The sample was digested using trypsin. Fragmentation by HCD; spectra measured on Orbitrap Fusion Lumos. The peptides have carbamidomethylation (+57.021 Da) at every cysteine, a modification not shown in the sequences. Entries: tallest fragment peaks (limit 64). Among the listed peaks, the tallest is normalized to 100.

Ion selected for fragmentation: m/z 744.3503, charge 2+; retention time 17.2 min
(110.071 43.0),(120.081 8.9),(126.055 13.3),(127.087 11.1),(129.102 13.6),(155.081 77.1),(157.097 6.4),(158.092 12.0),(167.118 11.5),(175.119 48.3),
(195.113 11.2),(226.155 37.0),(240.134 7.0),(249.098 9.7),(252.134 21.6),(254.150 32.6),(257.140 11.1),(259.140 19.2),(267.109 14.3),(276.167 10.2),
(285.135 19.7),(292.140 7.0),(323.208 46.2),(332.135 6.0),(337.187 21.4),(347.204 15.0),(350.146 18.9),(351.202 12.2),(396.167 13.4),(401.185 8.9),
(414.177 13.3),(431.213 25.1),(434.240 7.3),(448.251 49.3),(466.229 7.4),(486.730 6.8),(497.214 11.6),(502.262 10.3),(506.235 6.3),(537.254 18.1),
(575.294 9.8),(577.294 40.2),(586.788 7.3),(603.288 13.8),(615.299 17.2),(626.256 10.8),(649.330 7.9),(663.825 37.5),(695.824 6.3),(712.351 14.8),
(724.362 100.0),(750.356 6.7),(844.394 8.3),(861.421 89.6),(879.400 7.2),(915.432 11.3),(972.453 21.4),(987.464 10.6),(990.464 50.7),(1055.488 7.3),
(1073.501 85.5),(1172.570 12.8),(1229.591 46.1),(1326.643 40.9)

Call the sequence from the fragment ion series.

For the precursor at m/z 744.3503 in charge state 2+, the neutral mass is 1486.686 Da.

y fragments, read from the C-terminus, starting with one water and one proton (19.018):
y1 175.119: +156.101 = R
y2 276.167: +101.048 = T
y3 347.204: +71.037 = A
y4 448.251: +101.047 = T
y5 577.294: +129.043 = E
y6 724.362: +147.068 = F
y7 861.421: +137.059 = H
y8 990.464: +129.043 = E
Gap between the last y ion and the whole peptide (MH+): 497.23 = an unassigned stretch

b ladder as read from the N-terminus, with a proton (1.007) as the base:
b2 195.113: +194.106 = tentatively P + P
b3 252.134: +57.021 = G
b4 351.202: +99.068 = V

Joining the ladders at b 351.202 and y 990.464: 147.03 = M(+15.99)

These singly charged ions give only part of the sequence: (194.106 Da)GVM(+15.99)EHFETATR.

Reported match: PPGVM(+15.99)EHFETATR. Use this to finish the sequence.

- PP: calculated 194.106, observed 194.106
Whole peptide: calculated 1486.687 Da, measured 1486.686.

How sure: 99%
Fragment ions: 724.362 y6, 861.421 y7, 1073.501 y9-CH4SO, 155.081 int(PG), 990.464 y8, 448.251 y4, 175.119 y1, 323.208 a4, 1229.591 y11-CH4SO, 110.071 Imm-H, 1326.643 y12-CH4SO, 577.294 y5, 663.825 y12-CH4SO++, 254.150 int(PGV), 431.213 y7++, 252.134 b3, 972.453 y8-H2O, 285.135 int(HF), 259.140 y2-NH3, 347.204 y3, 712.351 precursor-CH4SO++, 267.109 int(EH), 129.102 int(GV-CO), 396.167 int(EHF-H2O), 414.177 int(EHF), 1172.570 y10-CH4SO, 351.202 b4, 158.092 y1-NH3, 167.118 a2, 195.113 b2, 127.087 int(PG-CO), 257.140 int(HF-CO), 276.167 y2, 249.098 int(EH-H2O), 401.185 int(PGVM(+15.99)), 120.081 Imm-F, 844.394 y7-NH3, 434.240 b5-CH4SO, 486.730 y8-H2O++, 157.097 int(GV), 695.824 y12++